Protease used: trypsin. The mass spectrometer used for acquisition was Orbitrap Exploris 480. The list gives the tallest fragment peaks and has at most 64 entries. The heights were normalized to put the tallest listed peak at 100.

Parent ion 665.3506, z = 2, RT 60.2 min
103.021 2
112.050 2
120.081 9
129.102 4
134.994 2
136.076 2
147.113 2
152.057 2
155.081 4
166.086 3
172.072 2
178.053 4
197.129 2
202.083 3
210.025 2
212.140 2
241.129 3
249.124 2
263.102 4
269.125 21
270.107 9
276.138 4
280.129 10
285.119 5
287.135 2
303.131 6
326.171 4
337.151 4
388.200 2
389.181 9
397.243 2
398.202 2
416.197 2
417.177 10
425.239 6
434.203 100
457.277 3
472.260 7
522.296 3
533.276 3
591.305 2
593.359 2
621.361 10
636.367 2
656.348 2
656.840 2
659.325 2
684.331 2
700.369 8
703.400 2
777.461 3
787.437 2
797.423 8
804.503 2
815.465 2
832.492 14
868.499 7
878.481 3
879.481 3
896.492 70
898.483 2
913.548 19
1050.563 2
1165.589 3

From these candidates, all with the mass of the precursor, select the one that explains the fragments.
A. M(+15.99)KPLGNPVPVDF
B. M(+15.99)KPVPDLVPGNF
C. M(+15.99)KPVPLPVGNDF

The answer is B. Count the b and y ions that match: 2 for A, 10 for B and 3 for C.

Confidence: 99%
Marked peaks: [(434.203, "y4"), (896.492, "b8"), (269.125, "internal PGN"), (832.492, "b8-CH4SO"), (417.177, "y4-NH3"), (280.129, "y2"), (621.361, "internal PVPDLV"), (120.081, "imm(F)"), (797.423, "b7"), (472.260, "b4"), (868.499, "a8"), (425.239, "internal VPDL"), (155.081, "internal PG"), (276.138, "b2"), (263.102, "y2-NH3"), (337.151, "y3"), (326.171, "internal PDL"), (533.276, "y5"), (522.296, "internal PVPDL"), (166.086, "y1"), (878.481, "b8-H2O"), (1050.563, "b10"), (656.840, "prec-NH3^2"), (212.140, "b2-CH4SO"), (172.072, "internal GN"), (197.129, "internal PV"), (656.348, "prec-H2O^2")]